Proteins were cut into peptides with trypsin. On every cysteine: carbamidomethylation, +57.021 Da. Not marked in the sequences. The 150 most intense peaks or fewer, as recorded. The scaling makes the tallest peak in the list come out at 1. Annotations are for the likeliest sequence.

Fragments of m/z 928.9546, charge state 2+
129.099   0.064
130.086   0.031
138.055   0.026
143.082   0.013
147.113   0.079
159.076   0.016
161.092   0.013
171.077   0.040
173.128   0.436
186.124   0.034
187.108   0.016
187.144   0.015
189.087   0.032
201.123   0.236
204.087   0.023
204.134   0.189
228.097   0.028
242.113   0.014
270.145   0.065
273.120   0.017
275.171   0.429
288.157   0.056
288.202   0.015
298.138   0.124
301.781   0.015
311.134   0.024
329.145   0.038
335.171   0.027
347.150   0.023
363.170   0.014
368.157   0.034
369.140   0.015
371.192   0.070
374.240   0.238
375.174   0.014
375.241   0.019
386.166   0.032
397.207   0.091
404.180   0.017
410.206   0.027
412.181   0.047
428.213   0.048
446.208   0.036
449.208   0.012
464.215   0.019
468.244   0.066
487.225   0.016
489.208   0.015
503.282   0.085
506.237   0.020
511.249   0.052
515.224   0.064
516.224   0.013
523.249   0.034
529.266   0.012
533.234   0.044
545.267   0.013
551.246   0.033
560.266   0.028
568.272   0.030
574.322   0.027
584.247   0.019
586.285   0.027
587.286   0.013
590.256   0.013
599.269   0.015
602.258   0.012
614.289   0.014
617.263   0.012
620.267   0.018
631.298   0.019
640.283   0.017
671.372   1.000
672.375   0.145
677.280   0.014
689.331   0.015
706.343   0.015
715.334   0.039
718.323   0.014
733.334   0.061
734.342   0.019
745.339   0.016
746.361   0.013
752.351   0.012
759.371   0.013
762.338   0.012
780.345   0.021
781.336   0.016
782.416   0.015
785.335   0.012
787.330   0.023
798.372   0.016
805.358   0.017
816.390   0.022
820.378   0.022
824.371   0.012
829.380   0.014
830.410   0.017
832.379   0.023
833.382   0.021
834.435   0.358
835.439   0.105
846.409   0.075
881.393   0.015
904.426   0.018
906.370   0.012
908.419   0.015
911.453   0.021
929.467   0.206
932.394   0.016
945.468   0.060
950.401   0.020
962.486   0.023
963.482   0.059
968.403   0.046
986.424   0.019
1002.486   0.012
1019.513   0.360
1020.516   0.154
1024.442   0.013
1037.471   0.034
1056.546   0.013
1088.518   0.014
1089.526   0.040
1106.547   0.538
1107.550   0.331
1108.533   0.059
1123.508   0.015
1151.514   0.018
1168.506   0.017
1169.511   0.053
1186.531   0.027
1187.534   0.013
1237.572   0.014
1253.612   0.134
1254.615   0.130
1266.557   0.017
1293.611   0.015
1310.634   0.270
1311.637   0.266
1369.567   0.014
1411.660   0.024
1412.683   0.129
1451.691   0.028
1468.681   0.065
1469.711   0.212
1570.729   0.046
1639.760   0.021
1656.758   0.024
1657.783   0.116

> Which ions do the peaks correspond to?
147.113 y1; 204.134 y2; 275.171 y3; 374.240 y4; 503.282 y5; 574.322 y6; 671.372 y7; 834.435 y8; 962.486 y9; 1019.513 y10; 1106.547 y11; 1253.612 y12; 1310.634 y13; 706.343 y14++; 201.123 b2; 288.157 b3; 1186.531 b12; 130.086 y1-NH3; 186.124 y2-H2O; 187.108 y2-NH3; 945.468 y9-NH3; 1002.486 y10-NH3; 1089.526 y11-NH3; 545.267 y11-NH3++; 1293.611 y13-NH3; 1451.691 y15-NH3; 1639.760 y17-NH3; 270.145 b3-H2O; 371.192 b4-H2O; 428.213 b5-H2O; 529.266 b6-H2O; 586.285 b7-H2O; 820.378 b9-H2O; 1169.511 b12-NH3; 1266.557 b13-NH3; 173.128 a2; 159.076 internal TG; 161.092 internal ST-CO; 171.077 internal ST-H2O; 189.087 internal ST; 273.120 internal SGQ; 298.138 internal PAE; 397.207 internal PAEV; 468.244 internal PAEVA; 375.241 y4 iso1; 587.286 b7-H2O iso1; 672.375 y7 iso1; 835.439 y8 iso1; 1020.516 y10 iso1; 1107.550 y11 iso1; 1187.534 b12 iso1; 1254.615 y12 iso1; 1311.637 y13 iso1

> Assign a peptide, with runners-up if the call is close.
TVSTGTGFSGQYPAEVAGK, 99%

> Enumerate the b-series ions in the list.
b2, b3 and b12.

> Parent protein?
Alpha-glucuronidase (aguA, A0A8S9A860), residues 574 to 592.

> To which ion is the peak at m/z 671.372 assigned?
The peak at m/z 671.372 belongs to y7, i.e. the last 7 residues (PAEVAGK), charge 1+.